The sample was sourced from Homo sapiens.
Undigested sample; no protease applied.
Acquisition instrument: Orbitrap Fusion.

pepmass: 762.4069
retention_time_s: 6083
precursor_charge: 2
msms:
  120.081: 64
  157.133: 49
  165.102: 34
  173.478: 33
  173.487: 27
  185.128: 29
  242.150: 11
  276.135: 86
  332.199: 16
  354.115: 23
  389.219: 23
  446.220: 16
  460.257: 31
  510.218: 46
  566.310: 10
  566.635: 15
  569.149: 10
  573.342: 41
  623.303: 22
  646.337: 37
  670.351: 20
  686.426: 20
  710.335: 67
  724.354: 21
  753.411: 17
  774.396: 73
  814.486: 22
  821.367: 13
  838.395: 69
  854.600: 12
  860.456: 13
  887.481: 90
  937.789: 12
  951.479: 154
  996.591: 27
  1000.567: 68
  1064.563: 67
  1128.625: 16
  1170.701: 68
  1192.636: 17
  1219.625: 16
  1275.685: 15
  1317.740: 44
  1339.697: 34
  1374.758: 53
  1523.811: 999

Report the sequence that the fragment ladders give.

Precursor: m/z 762.4069; charge: 2+; neutral mass: 1522.799 Da.

y ions, from the C-terminus, starting at water plus a proton (19.018):
y(n) 354.115: +335.097 = a gap (residues unknown)
y(n) 510.218: +156.103 = R
y(n) 623.303: +113.085 = L/I
y(n) 710.335: +87.032 = S
y(n) 838.395: +128.060 = Q
y(n) 951.479: +113.084 = L/I
y(n) 1064.563: +113.084 = L/I
y(n) 1339.697: +275.134 = a gap, perhaps F + Q, or K + M(+15.99)
The gap from the last y ion to the whole peptide (MH+) is 184.11, which corresponds to a gap, perhaps A + L/I

b ions in order from the N-terminus, measured from a proton (1.007):
b2 185.128: +184.121 = a gap, perhaps A + L/I
b3 332.199: +147.071 = F
b4 460.257: +128.058 = Q
b5 573.342: +113.085 = L/I
b6 686.426: +113.084 = L/I
b7 814.486: +128.060 = Q
b(n) 1170.701: +356.215 = a gap (residues unknown)
b(n) 1317.740: +147.039 = M(+15.99)
b(n) 1374.758: +57.018 = G
Beyond the last b ion, up to the whole peptide (MH+, less water): 131.04 = M

Reading, N- to C-terminus: <gap 184.121>FQLLQSLRM[+15.9949]GM (unresolved stretches are given as masses). Each L may be isoleucine.

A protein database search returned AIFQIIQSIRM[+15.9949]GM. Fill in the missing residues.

AI weighs 184.121, for the gap of 184.121.
Peptide mass: 1522.800 Da (calculated).

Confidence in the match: near certain, 98%
Fragment ions: 120.081 (immonium F), 157.133 (a(2)), 185.128 (b(2)), 332.199 (b(3)), 354.115 (y(3)), 389.219 (int. IFQ), 446.220 (y(4)-CH4SO), 460.257 (b(4)), 510.218 (y(4)), 573.342 (b(5)), 623.303 (y(5)), 646.337 (y(6)-CH4SO), 670.351 (y(11) 2+), 686.426 (b(6)), 710.335 (y(6)), 753.411 (precursor-H2O 2+), 774.396 (y(7)-CH4SO), 814.486 (b(7)), 821.367 (y(7)-NH3), 838.395 (y(7)), 887.481 (y(8)-CH4SO), 951.479 (y(8)), 996.591 (b(9)-H2O), 1000.567 (y(9)-CH4SO), 1064.563 (y(9)), 1128.625 (y(10)-CH4SO), 1170.701 (b(10)), 1275.685 (y(11)-CH4SO), 1317.740 (b(11)), 1339.697 (y(11)), 1374.758 (b(12)), 1523.811 (precursor)